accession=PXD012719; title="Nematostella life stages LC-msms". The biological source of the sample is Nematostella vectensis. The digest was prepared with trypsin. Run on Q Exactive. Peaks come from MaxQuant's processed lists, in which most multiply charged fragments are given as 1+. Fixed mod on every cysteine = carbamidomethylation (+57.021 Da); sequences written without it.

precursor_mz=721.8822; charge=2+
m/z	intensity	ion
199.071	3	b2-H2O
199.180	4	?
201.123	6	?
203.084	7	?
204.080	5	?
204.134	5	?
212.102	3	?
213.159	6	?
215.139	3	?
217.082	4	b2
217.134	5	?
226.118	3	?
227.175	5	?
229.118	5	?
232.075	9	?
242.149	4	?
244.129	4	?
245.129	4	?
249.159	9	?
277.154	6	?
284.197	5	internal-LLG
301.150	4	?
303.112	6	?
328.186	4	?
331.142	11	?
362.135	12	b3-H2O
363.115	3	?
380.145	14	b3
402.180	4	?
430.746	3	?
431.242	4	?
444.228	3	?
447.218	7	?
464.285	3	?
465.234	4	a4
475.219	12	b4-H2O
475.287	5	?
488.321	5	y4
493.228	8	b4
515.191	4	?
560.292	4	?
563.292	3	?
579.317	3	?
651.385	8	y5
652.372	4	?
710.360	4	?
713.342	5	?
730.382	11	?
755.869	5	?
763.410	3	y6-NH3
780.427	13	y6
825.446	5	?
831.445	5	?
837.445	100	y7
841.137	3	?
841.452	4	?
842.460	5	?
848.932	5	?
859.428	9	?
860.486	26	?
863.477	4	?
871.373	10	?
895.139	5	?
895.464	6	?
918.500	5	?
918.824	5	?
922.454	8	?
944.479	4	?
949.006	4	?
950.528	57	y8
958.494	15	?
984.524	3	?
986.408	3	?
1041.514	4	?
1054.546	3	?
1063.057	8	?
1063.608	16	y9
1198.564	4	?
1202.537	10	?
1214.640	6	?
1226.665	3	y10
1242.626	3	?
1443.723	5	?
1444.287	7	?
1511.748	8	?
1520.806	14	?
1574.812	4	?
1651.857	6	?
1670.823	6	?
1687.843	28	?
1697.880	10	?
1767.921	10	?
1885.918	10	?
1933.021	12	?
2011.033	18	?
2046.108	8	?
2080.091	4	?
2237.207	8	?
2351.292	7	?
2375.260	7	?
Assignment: ESYLLGEYSLLR
How sure: 99%
Modified residues: none
Elemental formula: C66H103N15O21
Monoisotopic mass: 1441.7453 Da
Mass error: +3.2 ppm
Explained intensity: 33%
Bonds covered: 7 of 11
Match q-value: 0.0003
Protein match: phosphatidylinositol 3-kinase (NEMVEDRAFT_v1g242402, A7S2J3)